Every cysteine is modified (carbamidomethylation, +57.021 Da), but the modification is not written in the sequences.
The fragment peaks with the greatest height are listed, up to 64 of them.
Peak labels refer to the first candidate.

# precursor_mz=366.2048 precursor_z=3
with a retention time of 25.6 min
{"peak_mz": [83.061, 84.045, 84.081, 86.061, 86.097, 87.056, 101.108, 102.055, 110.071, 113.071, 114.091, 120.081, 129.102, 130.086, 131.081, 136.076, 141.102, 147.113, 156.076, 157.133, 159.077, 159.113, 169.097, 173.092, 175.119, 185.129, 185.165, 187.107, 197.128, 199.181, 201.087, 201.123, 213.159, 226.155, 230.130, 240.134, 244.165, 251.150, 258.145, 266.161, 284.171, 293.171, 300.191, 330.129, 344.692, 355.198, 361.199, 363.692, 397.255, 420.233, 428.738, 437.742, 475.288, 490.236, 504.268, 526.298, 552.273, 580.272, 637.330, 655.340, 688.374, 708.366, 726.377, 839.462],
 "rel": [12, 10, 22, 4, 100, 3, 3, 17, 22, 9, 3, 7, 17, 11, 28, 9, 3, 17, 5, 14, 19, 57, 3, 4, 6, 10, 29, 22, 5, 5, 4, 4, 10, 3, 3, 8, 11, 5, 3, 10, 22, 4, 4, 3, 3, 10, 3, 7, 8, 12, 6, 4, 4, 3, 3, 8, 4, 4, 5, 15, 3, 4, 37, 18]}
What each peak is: [(84.045, "immonium E-18"), (84.081, "immonium K-17"), (86.097, "immonium L/I"), (101.108, "immonium K"), (102.055, "immonium E"), (110.071, "immonium H"), (129.102, "y1-18"), (130.086, "y1-17"), (131.081, "a2"), (147.113, "y1"), (157.133, "LA-28 internal"), (159.077, "b2"), (159.113, "SV-28 internal"), (169.097, "SV-18 internal"), (173.092, "AE-28 internal"), (185.129, "LA internal"), (185.165, "VL-28 internal"), (187.107, "SV internal"), (201.087, "AE internal"), (213.159, "VL internal"), (240.134, "b3-18"), (251.150, "LH internal"), (258.145, "b3"), (266.161, "y2-18"), (284.171, "y2"), (300.191, "SVL internal"), (330.129, "AEE internal"), (363.692, "y6(2+)"), (397.255, "y3"), (420.233, "y7(2+)"), (526.298, "y4"), (637.330, "y5-18"), (655.340, "y5"), (708.366, "y6-18"), (726.377, "y6"), (839.462, "y7")]
Suggested sequence: ASVLAEELHK, 99%
Mods: none; Chemical formula: C48H81N13O16; Error: +0.1 ppm; Protein match: Kinectin (Ktn1, Q61595); Residues: 601-610; Measured neutral mass: 1095.593 Da; Order not fixed by the main ion series: A1-S2

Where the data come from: This one is from Mus musculus. Experimental condition: strain: B16F10; material: cells; genotype: stable expression of TurboID-MFN2; extract: streptavidin pull-down of biotinylated proteins. The digesting enzyme was trypsin. These are HCD spectra acquired on Q Exactive.